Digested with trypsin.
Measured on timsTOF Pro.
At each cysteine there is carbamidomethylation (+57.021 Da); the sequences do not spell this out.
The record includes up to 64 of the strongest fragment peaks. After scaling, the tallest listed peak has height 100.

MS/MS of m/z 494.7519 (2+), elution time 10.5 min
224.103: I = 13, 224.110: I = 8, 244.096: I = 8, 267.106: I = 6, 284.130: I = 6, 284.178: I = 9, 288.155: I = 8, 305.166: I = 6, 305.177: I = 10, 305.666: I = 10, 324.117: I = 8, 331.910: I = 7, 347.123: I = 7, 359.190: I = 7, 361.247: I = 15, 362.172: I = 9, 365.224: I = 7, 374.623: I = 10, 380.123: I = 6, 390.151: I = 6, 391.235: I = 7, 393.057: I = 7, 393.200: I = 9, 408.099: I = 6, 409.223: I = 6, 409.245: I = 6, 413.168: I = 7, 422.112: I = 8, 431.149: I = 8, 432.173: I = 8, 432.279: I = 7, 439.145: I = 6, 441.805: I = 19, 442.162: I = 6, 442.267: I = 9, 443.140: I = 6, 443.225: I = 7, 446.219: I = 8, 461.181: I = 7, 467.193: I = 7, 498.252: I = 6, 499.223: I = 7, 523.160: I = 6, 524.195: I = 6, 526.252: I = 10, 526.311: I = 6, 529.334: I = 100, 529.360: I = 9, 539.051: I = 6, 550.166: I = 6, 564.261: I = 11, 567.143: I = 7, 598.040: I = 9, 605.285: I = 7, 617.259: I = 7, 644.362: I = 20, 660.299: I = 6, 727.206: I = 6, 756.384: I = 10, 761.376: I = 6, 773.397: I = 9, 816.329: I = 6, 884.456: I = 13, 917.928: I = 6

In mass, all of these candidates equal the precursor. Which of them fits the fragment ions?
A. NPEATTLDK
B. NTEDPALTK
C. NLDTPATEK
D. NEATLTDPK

NTEDPALTK, labeled B. Matched b and y ions per candidate: 0 for A, 5 for B, 1 for C and 2 for D.

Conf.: firm, 99%
Labelled peaks: 361.25 = y(3), 432.28 = y(4), 529.33 = y(5), 644.36 = y(6), 773.40 = y(7), 756.38 = y(7)-NH3, 442.16 = b(4)-H2O, 443.14 = b(4)-NH3, 413.17 = internal EDPA